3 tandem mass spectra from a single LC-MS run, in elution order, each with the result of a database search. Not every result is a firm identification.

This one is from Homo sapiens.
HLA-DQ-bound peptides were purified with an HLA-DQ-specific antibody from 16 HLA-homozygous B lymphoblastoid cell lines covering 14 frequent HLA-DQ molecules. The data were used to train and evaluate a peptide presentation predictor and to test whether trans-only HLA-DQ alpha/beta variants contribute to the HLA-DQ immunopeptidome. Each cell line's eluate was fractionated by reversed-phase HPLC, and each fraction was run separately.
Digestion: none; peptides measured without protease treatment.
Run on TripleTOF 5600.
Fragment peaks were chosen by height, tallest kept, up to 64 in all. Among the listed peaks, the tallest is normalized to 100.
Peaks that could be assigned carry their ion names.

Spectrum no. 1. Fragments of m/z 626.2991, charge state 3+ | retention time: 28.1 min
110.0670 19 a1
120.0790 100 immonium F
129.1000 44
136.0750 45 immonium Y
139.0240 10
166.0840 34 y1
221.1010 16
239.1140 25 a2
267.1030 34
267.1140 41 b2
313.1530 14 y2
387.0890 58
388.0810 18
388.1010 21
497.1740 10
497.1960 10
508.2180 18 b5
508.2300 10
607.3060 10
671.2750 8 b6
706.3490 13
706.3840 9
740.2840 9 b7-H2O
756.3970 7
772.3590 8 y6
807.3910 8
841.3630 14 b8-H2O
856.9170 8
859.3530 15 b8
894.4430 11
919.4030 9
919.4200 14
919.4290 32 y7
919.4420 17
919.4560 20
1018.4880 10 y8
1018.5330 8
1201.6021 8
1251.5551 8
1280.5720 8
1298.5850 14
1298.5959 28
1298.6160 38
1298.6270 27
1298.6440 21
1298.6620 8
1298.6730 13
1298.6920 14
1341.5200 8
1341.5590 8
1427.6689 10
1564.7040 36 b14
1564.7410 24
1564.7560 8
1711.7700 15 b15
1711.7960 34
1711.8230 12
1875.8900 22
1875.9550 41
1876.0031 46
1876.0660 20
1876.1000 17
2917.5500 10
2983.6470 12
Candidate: HEPSGYSTVFRSTDFF
ID confidence: 90%
Runners-up: none found
Error: +17.4 ppm
Species: Homo sapiens
Measured neutral mass: 1875.875 Da

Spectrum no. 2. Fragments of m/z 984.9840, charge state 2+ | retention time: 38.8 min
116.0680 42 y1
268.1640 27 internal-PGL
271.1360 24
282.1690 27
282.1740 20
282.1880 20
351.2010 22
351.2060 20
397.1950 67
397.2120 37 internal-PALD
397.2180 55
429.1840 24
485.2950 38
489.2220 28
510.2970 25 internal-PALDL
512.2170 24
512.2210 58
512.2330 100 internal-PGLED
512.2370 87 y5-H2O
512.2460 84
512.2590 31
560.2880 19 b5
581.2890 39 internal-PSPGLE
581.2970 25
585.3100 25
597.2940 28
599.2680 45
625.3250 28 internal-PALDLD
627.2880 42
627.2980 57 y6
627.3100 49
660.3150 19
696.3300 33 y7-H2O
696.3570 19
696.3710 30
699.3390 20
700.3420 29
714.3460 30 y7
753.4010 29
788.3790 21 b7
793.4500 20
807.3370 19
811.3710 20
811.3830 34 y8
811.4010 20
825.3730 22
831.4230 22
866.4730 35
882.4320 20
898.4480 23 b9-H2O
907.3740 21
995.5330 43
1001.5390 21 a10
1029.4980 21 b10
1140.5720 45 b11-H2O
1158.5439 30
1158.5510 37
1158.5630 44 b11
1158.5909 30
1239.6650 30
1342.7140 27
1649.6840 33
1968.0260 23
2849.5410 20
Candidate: YPALDLDAGLEPSPGLEDP
ID confidence: 90%
Runners-up: none found
Error: +8.7 ppm
Species: Homo sapiens
Measured neutral mass: 1967.953 Da

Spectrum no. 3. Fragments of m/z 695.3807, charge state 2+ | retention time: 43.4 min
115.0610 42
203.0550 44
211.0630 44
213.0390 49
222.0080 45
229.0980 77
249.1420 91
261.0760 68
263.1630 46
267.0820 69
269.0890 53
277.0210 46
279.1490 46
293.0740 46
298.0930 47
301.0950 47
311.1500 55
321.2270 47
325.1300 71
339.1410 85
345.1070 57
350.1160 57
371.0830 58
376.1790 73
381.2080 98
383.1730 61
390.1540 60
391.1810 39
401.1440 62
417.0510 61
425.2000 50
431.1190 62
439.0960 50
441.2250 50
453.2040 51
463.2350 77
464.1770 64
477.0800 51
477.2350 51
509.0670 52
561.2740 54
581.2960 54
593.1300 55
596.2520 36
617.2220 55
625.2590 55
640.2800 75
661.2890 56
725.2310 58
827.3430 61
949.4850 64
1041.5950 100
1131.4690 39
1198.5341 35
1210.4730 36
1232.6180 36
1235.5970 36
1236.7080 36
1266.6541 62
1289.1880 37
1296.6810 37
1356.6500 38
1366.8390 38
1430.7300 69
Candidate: no peptide assigned
Measured neutral mass: 1388.747 Da